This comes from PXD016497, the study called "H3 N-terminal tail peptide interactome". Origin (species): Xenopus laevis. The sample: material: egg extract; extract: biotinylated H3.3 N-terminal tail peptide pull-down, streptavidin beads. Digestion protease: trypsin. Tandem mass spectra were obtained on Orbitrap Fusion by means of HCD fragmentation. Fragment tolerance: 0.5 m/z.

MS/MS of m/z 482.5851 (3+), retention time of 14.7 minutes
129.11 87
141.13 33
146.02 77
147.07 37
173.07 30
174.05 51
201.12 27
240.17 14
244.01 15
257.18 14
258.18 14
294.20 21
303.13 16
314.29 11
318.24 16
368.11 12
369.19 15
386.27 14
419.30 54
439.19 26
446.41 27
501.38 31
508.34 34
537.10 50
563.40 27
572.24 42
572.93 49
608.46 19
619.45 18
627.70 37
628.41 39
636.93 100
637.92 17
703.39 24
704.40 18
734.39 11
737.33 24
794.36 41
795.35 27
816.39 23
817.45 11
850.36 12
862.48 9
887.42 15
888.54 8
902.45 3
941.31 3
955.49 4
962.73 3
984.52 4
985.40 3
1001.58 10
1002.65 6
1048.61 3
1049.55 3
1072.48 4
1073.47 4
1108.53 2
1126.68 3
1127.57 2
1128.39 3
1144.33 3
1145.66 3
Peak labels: 636.93 (y12²⁺), 129.11 (y1-H2O), 146.02 (a1), 174.05 (b1), 537.10 (y10²⁺), 572.24 (y11²⁺), 147.07 (y1), 501.38 (y9²⁺), 563.40 (y11-H2O²⁺), 703.39 (y6), 816.39 (y7), 318.24 (y3), 303.13 (b2), 887.42 (y8), 817.45 (y7 M+1), 1001.58 (y9), 888.54 (y8 M+1), 1002.65 (y9 M+1), 984.52 (y9-NH3), 1072.48 (y10), 985.40 (y9-NH3 M+1), 1126.68 (y11-NH3), 1127.57 (y11-NH3 M+1)
Best match: (+42.01)-MEAANALKEKGNK
How sure: 99%
Mods: acetylation on the N-terminus; Molecular formula: C60H104N18O21S; Monoisotopic mass: 1444.7344 Da; Intensity explained: 47%; Bond coverage: 9 of 12